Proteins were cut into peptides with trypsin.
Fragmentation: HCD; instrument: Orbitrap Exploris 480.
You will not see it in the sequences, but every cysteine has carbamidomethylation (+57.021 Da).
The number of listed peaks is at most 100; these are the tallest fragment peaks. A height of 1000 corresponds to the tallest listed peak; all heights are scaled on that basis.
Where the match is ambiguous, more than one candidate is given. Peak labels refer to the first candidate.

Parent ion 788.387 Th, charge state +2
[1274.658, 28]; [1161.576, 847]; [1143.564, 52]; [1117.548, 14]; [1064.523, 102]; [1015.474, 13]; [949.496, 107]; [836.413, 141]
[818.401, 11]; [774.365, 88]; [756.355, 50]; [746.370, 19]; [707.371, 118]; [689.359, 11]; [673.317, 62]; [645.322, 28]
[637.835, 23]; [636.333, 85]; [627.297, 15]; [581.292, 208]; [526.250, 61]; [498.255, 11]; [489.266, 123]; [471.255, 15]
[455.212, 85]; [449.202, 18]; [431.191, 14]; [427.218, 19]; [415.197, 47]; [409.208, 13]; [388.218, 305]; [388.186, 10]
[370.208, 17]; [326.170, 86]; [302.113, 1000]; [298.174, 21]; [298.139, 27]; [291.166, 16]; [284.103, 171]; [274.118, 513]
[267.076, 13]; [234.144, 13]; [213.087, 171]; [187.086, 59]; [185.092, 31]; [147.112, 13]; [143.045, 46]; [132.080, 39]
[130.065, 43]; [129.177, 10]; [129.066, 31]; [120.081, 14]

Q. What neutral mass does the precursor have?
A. From (m/z − 1.00728) × 2 we get 1574.759 Da.

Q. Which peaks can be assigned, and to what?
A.
147.112,y1
234.144,y2
291.166,y3
388.218,y4
489.266,y5
636.333,y6
707.371,y7
836.413,y8
949.496,y9
1064.523,y10
1161.576,y11
581.292,y11++
1274.658,y12
637.835,y12++
302.113,b2
415.197,b3
370.208,y4-H2O
471.255,y5-H2O
689.359,y7-H2O
818.401,y8-H2O
1143.564,y11-H2O
284.103,b2-H2O
274.118,a2
185.092,int. PD-CO
213.087,int. PD
326.170,int. IPD
449.202,int. EAFT
455.212,int. PDIE
526.250,int. PDIEA
673.317,int. PDIEAF
120.081,imm. F

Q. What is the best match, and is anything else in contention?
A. DWIPDIEAFTPGSK, probability 99%

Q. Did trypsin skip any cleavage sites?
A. Missed cleavages: none.